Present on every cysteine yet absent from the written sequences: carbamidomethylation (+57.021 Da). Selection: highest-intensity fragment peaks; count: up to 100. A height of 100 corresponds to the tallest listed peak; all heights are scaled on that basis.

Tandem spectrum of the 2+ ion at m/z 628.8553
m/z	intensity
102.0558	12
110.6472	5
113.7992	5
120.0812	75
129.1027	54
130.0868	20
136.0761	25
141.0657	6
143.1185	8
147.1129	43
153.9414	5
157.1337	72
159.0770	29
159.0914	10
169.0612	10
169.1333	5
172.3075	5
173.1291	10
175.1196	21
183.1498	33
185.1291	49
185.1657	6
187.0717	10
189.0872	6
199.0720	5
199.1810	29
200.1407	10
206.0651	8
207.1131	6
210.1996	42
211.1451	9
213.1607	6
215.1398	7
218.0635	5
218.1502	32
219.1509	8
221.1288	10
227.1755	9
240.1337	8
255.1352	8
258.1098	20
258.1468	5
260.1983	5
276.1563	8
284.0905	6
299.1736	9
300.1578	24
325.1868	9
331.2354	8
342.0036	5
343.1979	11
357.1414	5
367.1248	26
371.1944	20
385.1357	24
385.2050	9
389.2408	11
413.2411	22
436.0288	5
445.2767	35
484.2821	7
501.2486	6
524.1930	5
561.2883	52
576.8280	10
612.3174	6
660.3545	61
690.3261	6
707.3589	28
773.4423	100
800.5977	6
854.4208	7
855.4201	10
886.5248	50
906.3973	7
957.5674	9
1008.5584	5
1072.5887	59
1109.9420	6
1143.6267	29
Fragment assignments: y1 +K 147.1129 | y2 +E 276.1563 | y3 +I 389.2408 | y5 +GD 561.2883 | y6 +V 660.3545 | y7 +L 773.4423 | y8 +I 886.5248 | y9 +A 957.5674 | y10 +N[+0.9840] 1072.5887 | y11 +A 1143.6267 | b2 +IA 185.1291 | b3 +N[+0.9840] 300.1578 | b4 +A 371.1944 | b5 +I 484.2821 | y1-H2O 129.1027 | y1-NH3 130.0868 | y2-H2O 258.1468 | a2 157.1337 | a4 343.1979 | int. AN[+0.9840]-CO 159.0770 | int. LV-CO 185.1657 | int. AN[+0.9840] 187.0717 | int. IL-CO 199.1810 | int. LV 213.1607 | int. IL 227.1755 | int. AN[+0.9840]A 258.1098 | int. N[+0.9840]AIL 413.2411 | imm(E) 102.0558
Ranking:
- IAN[+0.9840]AILVGDIEK	0.99
Modified residues: deamidation on N3; Formula: C56H97N13O19; Calculated monoisotopic mass: 1255.7024 Da; Error: -5.0 ppm; Intensity explained: 57%; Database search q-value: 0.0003; From protein: Phosphate butyryltransferase (ptb, Q18CK4); Position in protein: 41-52; Residues whose order the peaks leave open: G8-D9

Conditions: Species: Clostridioides difficile 630. The sample: strain: 630; material: spores; extract: total spore proteins, urea 8 M. Protease used: trypsin. Precursors were fragmented using HCD; instrument: Q Exactive HF.